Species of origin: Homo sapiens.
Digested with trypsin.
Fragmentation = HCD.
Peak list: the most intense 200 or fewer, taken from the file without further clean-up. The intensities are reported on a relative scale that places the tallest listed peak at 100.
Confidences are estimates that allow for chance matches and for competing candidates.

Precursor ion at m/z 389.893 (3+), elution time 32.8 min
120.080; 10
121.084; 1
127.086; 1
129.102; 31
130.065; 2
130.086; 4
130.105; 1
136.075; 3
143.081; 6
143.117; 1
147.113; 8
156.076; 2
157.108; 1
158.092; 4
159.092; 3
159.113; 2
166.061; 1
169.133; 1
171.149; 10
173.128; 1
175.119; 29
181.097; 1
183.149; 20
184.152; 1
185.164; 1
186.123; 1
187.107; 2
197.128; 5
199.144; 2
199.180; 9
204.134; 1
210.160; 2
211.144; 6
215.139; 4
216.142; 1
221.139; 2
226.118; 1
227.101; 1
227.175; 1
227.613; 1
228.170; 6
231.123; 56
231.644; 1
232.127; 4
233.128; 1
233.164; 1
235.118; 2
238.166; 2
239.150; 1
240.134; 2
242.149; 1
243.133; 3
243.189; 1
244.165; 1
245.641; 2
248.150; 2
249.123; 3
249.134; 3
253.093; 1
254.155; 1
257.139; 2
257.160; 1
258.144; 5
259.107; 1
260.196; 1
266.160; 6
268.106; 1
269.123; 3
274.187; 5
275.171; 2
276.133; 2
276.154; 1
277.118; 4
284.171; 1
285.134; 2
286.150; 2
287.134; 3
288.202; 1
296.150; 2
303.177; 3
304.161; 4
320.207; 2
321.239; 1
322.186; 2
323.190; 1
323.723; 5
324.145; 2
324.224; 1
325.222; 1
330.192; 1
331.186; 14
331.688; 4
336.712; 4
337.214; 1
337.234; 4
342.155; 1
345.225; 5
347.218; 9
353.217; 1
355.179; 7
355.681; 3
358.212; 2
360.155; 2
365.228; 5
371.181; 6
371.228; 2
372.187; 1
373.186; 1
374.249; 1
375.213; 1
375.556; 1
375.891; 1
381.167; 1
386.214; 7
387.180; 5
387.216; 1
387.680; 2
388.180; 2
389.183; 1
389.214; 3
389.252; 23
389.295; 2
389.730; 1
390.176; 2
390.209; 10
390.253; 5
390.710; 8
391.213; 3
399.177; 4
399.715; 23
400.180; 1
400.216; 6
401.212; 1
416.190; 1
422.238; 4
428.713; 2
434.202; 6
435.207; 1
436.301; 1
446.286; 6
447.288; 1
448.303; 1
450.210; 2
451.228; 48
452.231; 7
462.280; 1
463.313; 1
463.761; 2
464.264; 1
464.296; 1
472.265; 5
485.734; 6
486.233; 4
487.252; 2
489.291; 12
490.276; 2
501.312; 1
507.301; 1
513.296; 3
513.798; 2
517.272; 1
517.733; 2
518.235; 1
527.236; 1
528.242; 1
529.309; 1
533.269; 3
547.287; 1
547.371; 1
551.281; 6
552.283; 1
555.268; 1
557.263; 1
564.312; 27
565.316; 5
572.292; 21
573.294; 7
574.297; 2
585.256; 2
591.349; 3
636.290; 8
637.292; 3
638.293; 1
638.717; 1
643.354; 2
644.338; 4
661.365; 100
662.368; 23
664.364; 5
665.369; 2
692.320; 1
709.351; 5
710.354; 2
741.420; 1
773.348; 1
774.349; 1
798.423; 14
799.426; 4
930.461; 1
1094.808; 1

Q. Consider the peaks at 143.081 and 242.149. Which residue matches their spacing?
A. A residue mass of 99.068, that of valine (V), matches the observed gap of 99.068.

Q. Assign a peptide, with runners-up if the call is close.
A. [Carbamyl]-VVKHPIFER (99%)

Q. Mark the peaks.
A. immonium F 120.080 | immonium F isotope 121.084 | b1 143.081 | y1-H2O 157.108 | y1-NH3 158.092 | y1 175.119 | int PI-CO 183.149 | int PI-CO isotope 184.152 | int PI 211.144 | y3++ 226.118 | int VK 228.170 | int HP 235.118 | int KH-CO 238.166 | b2 242.149 | b4-NH3++ 245.641 | int FE-CO 249.123 | b4++ 254.155 | int FE-H2O 259.107 | int KH 266.160 | int FE 277.118 | y2-H2O 286.150 | y2-NH3 287.134 | y2 304.161 | y5++ 331.186 | y5++ isotope 331.688 | b3-NH3 353.217 | int PIF 358.212 | int VKH 365.228 | y6++ 399.715 | y6++ isotope 400.216 | y3-NH3 434.202 | y3-NH3 isotope 435.207 | y3 451.228 | y3 isotope 452.231 | int VKHP 462.280 | y7++ 463.761 | y7++ isotope 464.264 | int PIFE 487.252 | b4-H2O 489.291 | b4-NH3 490.276 | b4 507.301 | y8++ 513.296 | y8++ isotope 513.798 | y4-NH3 547.287 | y4 564.312 | y4 isotope 565.316 | y5-H2O 643.354 | y5-NH3 644.338 | y5 661.365 | y5 isotope 662.368 | y6 798.423 | y6 isotope 799.426

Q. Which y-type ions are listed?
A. y1, y2, y3, y4, y5, y6, y7 and y8.

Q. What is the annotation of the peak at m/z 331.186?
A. The ion y5++ accounts for m/z 331.186: the last 5 residues (PIFER), charge 2+.

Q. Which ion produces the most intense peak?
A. You are looking at y5 at m/z 661.365, which corresponds to the last 5 residues (PIFER), charge 1+.

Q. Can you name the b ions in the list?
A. b1, b2 and b4.